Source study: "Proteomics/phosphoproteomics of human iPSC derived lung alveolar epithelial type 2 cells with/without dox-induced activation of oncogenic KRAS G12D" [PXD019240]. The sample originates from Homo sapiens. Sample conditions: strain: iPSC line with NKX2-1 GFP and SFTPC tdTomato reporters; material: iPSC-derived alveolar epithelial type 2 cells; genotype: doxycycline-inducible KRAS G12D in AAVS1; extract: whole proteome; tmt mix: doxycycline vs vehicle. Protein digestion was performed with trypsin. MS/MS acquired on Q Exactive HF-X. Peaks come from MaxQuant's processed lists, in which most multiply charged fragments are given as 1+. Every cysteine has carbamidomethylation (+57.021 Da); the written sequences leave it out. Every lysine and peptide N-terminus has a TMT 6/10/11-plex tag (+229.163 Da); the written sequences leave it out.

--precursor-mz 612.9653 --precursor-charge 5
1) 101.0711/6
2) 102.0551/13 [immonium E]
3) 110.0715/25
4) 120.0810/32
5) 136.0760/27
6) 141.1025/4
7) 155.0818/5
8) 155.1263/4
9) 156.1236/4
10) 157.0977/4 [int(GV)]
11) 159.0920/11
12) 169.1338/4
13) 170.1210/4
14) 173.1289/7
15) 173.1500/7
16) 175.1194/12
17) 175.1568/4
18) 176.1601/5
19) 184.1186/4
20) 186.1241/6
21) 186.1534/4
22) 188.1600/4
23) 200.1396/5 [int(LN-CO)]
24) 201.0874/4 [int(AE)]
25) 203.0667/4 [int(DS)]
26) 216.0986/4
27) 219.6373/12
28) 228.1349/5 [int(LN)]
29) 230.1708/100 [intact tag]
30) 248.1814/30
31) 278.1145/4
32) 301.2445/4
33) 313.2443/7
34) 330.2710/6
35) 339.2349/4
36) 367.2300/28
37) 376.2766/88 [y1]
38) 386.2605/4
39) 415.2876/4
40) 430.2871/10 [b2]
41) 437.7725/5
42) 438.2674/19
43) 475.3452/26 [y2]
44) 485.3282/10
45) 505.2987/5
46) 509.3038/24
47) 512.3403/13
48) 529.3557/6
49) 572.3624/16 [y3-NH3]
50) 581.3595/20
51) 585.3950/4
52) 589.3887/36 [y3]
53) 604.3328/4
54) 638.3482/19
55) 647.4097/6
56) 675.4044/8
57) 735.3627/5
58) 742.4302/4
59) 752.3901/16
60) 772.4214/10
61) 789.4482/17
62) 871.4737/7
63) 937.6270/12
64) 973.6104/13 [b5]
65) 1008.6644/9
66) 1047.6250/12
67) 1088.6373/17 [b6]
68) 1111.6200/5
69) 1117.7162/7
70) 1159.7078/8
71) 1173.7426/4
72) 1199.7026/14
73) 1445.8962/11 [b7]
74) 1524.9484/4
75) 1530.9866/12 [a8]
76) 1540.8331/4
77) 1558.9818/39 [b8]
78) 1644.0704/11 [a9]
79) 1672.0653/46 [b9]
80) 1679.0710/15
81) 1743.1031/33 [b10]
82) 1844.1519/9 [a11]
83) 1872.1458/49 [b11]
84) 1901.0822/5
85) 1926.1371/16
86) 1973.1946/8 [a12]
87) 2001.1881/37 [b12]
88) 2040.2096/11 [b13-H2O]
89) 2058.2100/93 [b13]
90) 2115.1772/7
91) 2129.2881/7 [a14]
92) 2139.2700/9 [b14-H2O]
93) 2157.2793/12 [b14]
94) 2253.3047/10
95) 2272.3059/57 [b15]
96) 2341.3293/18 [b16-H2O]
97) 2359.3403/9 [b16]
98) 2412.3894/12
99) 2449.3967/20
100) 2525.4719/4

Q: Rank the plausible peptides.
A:
1) SIKADDKLIAEEGVDSLNVK (0.99)

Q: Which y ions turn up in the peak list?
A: y1, y2 and y3.

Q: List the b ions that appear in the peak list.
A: b2, b5, b6, b7, b8, b9, b10, b11, b12, b13, b14, b15 and b16.

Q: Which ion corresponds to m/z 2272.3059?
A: At m/z 2272.3059 the ion is b15, which denotes the first 15 residues (SIKADDKLIAEEGVD), charge 1+.